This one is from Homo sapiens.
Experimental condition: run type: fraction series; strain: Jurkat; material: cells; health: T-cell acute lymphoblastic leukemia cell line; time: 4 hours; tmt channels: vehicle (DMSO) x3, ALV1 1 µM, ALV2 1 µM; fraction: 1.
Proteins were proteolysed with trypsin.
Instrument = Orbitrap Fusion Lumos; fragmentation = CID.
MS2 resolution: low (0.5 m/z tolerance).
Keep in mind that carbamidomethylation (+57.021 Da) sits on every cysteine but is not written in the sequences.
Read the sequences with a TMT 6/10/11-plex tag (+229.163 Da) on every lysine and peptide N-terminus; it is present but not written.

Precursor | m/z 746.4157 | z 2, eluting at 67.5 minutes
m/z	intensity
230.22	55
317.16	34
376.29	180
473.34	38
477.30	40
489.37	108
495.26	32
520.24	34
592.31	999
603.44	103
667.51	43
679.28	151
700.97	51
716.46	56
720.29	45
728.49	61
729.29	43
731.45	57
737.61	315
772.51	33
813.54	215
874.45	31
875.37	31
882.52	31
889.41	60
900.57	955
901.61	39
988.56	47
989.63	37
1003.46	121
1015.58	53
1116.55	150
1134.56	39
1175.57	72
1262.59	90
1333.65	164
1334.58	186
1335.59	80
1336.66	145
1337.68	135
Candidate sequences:
1) SCDSPLNLK (prob. 99%)
Modified residues: only the fixed ones; Theoretical neutral mass: 1490.8169 Da; Intensity explained: 71%; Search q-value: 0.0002; Source protein: Zinc finger protein 687 (ZNF687, Q8N1G0); Protein's organism: Homo sapiens; Residues whose order the peaks leave open: none
Peaks accounted for: 317.16 (b1+), 376.29 (y1+), 477.30 (b2+), 489.37 (y2+), 592.31 (b3+), 603.44 (y3+), 679.28 (b4+), 716.46 (y4+), 737.61 (parent-H2O++), 813.54 (y5+), 882.52 (y6-H2O+), 889.41 (b6+), 900.57 (y6+), 901.61 (y6+ isotope), 1003.46 (b7+), 1015.58 (y7+), 1116.55 (b8+), 1175.57 (y8+)